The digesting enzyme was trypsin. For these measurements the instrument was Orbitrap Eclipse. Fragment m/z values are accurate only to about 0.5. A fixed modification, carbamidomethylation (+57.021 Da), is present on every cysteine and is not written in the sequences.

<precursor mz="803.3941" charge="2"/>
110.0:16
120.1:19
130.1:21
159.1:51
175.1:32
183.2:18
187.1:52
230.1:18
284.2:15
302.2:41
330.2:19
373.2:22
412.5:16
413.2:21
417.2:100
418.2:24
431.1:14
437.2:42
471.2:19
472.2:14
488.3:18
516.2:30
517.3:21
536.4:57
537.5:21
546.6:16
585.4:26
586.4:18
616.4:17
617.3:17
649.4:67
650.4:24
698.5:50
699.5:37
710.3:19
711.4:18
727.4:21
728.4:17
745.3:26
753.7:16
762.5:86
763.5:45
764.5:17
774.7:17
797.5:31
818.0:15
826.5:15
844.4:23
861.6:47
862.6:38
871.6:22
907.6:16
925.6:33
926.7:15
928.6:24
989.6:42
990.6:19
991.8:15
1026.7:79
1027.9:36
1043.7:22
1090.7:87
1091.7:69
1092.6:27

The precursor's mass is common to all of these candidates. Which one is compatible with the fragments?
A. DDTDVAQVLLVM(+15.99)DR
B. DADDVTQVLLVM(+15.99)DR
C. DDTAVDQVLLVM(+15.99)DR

B, peptide DADDVTQVLLVM(+15.99)DR.

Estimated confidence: 0.99
Peak identities:
b4: 417.2
y9: 1090.7
y6: 762.5
y9 isotope: 1091.7
y5: 649.4
y4: 536.4
b2: 187.1
a2: 159.1
y7: 861.6
y6 isotope: 763.5
y8: 989.6
y3: 437.2
b3: 302.2
y1: 175.1
b5: 516.2
b7: 745.3
b4 isotope: 418.2
y5 isotope: 650.4
b8: 844.4
b7-18: 727.4
y4 isotope: 537.5
y8 isotope: 990.6
a5: 488.3
b6: 617.3
b3-18: 284.2